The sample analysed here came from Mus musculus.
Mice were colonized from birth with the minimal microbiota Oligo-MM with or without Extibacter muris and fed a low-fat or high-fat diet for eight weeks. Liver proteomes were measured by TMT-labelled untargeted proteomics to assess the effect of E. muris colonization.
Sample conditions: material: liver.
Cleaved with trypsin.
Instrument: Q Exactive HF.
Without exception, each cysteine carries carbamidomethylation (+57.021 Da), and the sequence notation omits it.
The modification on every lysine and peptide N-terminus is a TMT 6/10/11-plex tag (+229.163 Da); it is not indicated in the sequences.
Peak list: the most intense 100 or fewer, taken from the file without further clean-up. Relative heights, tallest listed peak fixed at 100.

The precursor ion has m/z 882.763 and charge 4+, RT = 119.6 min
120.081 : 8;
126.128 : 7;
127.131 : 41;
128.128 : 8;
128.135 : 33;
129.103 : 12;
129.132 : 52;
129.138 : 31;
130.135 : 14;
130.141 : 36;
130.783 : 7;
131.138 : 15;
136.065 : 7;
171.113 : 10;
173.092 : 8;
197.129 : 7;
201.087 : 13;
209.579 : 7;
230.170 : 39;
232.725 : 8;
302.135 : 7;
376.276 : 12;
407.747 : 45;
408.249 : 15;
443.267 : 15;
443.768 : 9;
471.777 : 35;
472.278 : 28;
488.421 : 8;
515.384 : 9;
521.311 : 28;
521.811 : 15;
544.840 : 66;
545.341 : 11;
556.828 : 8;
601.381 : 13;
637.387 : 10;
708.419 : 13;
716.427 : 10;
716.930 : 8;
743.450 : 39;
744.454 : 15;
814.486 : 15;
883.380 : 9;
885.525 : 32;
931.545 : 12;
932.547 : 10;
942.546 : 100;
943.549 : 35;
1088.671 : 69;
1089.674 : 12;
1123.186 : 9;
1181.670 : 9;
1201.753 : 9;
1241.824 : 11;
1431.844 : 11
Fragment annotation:
376.276 y1+ +K
1088.671 y5+
544.840 y5++
1201.753 y6+ +I
601.381 y6++
1431.844 y8+ +TE
716.427 y8++
743.450 b5+
814.486 b6+ +A
885.525 b7+ +A
942.546 b8+ +G
1181.670 b11-H2O+
171.113 VA internal
173.092 TA internal
201.087 AE internal
302.135 TAE internal
230.170 intact tag
126.128 tag reporter
127.131 tag reporter
128.128 tag reporter
128.135 tag reporter
129.132 tag reporter
129.138 tag reporter
130.135 tag reporter
130.141 tag reporter
131.138 tag reporter
545.341 y5++ iso1
716.930 y8++ iso1
744.454 b5+ iso1
943.549 b8+ iso1
1089.674 y5+ iso1
Sequences that fit:
* TALLDAAGVASLLTTAEAVVTEIPKEEK: 90%
PTMs: only the fixed ones; Theoretical neutral mass: 3527.0318 Da; Share of listed intensity explained: 69%; Bond coverage: 8 of 27; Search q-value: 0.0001; From protein: 60 kDa heat shock protein, mitochondrial (Hspd1, P63038); Location: 527-554; Species: Mus musculus; Observed mass: 3527.023 Da; Stretches of unproven order: T1-D5, V9-V20, T21-E22, P24-E27